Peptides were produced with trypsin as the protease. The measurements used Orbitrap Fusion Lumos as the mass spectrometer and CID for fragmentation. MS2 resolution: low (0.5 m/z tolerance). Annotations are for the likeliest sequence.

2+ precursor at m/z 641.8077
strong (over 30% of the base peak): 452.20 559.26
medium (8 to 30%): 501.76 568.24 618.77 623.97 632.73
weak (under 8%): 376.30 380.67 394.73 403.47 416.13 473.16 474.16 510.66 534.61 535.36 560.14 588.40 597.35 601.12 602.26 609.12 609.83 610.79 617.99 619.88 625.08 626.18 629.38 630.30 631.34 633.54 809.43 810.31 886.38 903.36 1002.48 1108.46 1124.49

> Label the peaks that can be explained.
623.97 [y5] | 810.31 [y7] | 473.16 [b2] | 602.26 [b3] | 903.36 [b6] | 452.20 [b6++] | 1002.48 [b7] | 501.76 [b7++] | 559.26 [b8++] | 886.38 [b6-NH3] | 632.73 [parent-H2O++]

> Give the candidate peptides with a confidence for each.
[TMT6plex]-RSEGEDVDF
Est. probability: 99%
Next best: none

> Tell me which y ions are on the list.
y5 and y7.

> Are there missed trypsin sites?
1 in total, after R1.

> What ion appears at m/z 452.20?
You are looking at b6++ at m/z 452.20, which corresponds to the first 6 residues (RSEGED), charge 2+.

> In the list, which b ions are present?
b2, b3, b6, b7 and b8.